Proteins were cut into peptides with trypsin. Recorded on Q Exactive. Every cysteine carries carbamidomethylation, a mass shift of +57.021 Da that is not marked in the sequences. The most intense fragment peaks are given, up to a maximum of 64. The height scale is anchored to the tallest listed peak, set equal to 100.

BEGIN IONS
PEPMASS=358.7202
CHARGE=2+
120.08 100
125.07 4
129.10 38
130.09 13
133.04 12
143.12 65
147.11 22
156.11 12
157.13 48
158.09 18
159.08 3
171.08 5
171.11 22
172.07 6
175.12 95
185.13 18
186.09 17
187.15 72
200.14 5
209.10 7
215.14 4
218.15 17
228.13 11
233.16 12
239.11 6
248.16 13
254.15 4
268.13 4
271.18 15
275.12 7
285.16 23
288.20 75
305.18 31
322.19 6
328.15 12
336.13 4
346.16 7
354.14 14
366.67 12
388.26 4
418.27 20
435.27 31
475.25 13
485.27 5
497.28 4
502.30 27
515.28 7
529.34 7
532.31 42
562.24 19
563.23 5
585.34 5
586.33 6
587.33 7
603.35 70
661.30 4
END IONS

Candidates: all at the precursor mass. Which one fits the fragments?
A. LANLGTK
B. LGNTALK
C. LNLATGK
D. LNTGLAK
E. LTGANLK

The answer is A.

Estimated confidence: confident, 99%
Fragment matches: 147.11 [y1]; 248.16 [y2]; 305.18 [y3]; 418.27 [y4]; 532.31 [y5]; 603.35 [y6]; 185.13 [b2]; 129.10 [y1-H2O]; 130.09 [y1-NH3]; 515.28 [y5-NH3]; 585.34 [y6-H2O]; 586.33 [y6-NH3]; 157.13 [a2]; 271.18 [a3]; 285.16 [internal NLG]